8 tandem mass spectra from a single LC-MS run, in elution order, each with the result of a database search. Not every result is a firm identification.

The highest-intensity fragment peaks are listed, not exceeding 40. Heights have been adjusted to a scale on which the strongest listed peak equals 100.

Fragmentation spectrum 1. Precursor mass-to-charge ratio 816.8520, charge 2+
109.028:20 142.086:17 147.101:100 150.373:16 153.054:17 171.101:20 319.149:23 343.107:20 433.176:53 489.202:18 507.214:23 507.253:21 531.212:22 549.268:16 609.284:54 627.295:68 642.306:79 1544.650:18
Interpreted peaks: none
Sequence: unknown

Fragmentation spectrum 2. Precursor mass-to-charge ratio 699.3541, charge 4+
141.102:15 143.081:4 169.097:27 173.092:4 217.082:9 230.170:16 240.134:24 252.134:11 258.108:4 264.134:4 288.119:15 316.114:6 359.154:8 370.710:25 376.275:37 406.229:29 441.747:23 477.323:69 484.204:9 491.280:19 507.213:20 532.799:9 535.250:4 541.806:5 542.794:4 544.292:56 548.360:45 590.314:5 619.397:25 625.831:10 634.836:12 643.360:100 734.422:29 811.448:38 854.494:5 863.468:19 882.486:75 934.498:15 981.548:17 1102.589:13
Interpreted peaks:
376.275: y1
477.323: y2
548.360: y3
619.397: y4
734.422: y5
863.468: y6
934.498: y7
1102.589: y9
544.292: b3
643.360: b4
811.448: b6
882.486: b7
981.548: b8
542.794: y9-H2O^2
854.494: a7
141.102: int. PA-CO
143.081: int. AA
169.097: int. PA
173.092: int. AT
217.082: int. TD
240.134: int. PAA
258.108: int. DAA
288.119: int. TDA
316.114: int. AED
359.154: int. TDAA
484.204: int. PAAED
230.170: tag ion
Sequence: (tmt)-QADVPAAVTDAAATT(ph)PAAEDAATK(tmt), 50% or (tmt)-QADVPAAVT(ph)DAAATTPAAEDAATK(tmt), 35% or (tmt)-QADVPAAVTDAAAT(ph)TPAAEDAATK(tmt), 10%
Too few site-determining ions to place the modification firmly.

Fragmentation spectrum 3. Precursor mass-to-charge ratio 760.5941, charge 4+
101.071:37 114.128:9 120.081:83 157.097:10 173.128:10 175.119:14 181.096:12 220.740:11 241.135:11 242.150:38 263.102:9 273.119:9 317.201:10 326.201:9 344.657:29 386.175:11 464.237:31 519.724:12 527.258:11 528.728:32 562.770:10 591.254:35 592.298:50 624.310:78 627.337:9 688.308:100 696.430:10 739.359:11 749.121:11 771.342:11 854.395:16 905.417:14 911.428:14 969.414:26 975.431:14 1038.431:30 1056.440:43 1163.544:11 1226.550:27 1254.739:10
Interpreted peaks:
175.119: y1
591.254: y5
688.308: y6
344.657: y6^2
317.201: b1
464.237: b2
592.298: b3
739.359: b4
854.395: b5
969.414: b6
1056.440: b7
1226.550: b9
273.119: y2-NH3
527.258: y5-CH4SO
624.310: y6-CH4SO
771.342: y7-H3PO4
386.175: y7-H3PO4^2
975.431: y9-H3PO4
905.417: b6-CH4SO
1038.431: b7-H2O
157.097: int. GV
242.150: int. LQ
263.102: int. FD
101.071: immonium Q
120.081: immonium F
Sequence: (tmt)-SM(ox)QFDDSIGVLQANSQGFT(ph)PPGM(ox)DR, 99%
Calculated monoisotopic mass: 3038.3354 Da
Backbone bonds with an ion: 11 of 24

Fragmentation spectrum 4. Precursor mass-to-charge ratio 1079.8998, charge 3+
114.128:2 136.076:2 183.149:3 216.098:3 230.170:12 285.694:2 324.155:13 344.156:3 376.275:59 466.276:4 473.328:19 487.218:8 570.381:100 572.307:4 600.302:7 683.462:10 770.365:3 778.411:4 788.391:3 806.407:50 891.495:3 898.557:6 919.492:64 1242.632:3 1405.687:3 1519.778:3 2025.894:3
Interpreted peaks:
376.275: y1
473.328: y2
570.381: y3
285.694: y3^2
683.462: y4
898.557: y6
806.407: b6
919.492: b7
1242.632: b10
788.391: b6-H2O
778.411: a6
891.495: a7
216.098: int. SQ
324.155: int. PPE
344.156: int. SQQ
487.218: int. PPEY
600.302: int. PPEYL
136.076: immonium Y
230.170: tag ion
Sequence: (tmt)-ASSTTELPPEYLTS(ph)PLSQQSQLPPK(tmt), 60% or (tmt)-ASSTTELPPEYLTSPLS(ph)QQSQLPPK(tmt), 20% or (tmt)-ASSTTELPPEYLT(ph)SPLSQQSQLPPK(tmt), 10%
Too few site-determining ions to place the modification firmly.

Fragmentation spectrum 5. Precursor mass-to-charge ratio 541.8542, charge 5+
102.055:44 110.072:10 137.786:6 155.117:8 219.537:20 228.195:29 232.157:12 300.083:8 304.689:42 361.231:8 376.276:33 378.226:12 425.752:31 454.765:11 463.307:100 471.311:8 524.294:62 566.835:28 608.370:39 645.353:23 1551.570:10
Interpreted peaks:
376.276: y1
463.307: y2
232.157: y2^2
471.311: b2
608.370: b3
304.689: b3^2
361.231: b4^2
425.752: b5^2
524.294: b8-H3PO4^2
645.353: b10-H3PO4^2
102.055: immonium E
110.072: immonium H
Sequence: (tmt)-QLHIEGAS(ph)LELS(ph)DDDTESK(tmt), 55% or (tmt)-QLHIEGAS(ph)LELSDDDT(ph)ESK(tmt), 35%
Too few site-determining ions to place the modification firmly.

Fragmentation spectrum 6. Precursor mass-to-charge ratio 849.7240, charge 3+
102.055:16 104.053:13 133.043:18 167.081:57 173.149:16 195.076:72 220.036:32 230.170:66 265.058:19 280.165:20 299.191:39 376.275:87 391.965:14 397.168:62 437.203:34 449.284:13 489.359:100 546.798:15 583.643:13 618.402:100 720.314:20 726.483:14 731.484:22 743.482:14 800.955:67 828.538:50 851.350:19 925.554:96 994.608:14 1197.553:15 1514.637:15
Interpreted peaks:
376.275: y1
489.359: y2
618.402: y3
731.484: y4
828.538: y5
546.798: y7^2
397.168: b1
720.314: b4
851.350: b5
449.284: y6-H3PO4^2
994.608: y7-H3PO4
1197.553: b9-H3PO4
265.058: int. PS(ph)
102.055: immonium E
104.053: immonium M
133.043: immonium C(cam)
230.170: tag ion
Sequence: (tmt)-S(ph)PPEMLESDC(cam)PS(ph)PLELK(tmt), 99%
Calculated monoisotopic mass: 2546.1492 Da
Backbone bonds with an ion: 9 of 16

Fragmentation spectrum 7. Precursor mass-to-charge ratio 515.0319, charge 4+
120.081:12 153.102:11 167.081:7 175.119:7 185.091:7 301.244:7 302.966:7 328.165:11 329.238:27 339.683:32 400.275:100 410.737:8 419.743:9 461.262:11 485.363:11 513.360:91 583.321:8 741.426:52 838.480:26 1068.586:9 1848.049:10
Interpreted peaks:
175.119: y1
741.426: y6
838.480: y7
419.743: y7^2
329.238: b1
400.275: b2
513.360: b3
410.737: y7-H2O^2
461.262: y8-H3PO4^2
1068.586: y9-H3PO4
583.321: y10-H3PO4^2
301.244: a1
485.363: a3
167.081: int. PS-H2O
185.091: int. PS
120.081: immonium F
Sequence: (tmt)-VAIPPSPFT(ph)PPELNLR, 95%
Calculated monoisotopic mass: 2056.0961 Da
Backbone bonds with an ion: 6 of 15

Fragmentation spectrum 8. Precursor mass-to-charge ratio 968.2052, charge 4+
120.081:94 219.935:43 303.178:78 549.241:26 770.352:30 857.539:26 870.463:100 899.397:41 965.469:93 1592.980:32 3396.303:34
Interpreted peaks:
303.178: y2
870.463: y7
770.352: b4
899.397: b5
120.081: immonium F
Sequence: (tmt)-YFDDEFTAQSITITPPDRY(ph)DSLDPLELDQR, 20% or (tmt)-YFDDEFTAQSITIT(ph)PPDRYDSLDPLELDQR, 10% or (tmt)-YFDDEFTAQSITITPPDRYDS(ph)LDPLELDQR, 10% or (tmt)-YFDDEFT(ph)AQSITITPPDRYDSLDPLELDQR, 5%
Too few site-determining ions to place the modification firmly.

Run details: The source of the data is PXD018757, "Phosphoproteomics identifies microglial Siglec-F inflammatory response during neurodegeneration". Species: Mus musculus. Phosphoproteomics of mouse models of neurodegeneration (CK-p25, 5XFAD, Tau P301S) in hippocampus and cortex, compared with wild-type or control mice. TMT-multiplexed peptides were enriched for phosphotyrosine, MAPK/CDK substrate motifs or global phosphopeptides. The sample: method: TMT labelled, phosphopeptide enrichment, LC-MS/MS. Proteins were cut into peptides with trypsin. Spectra were acquired by HCD fragmentation.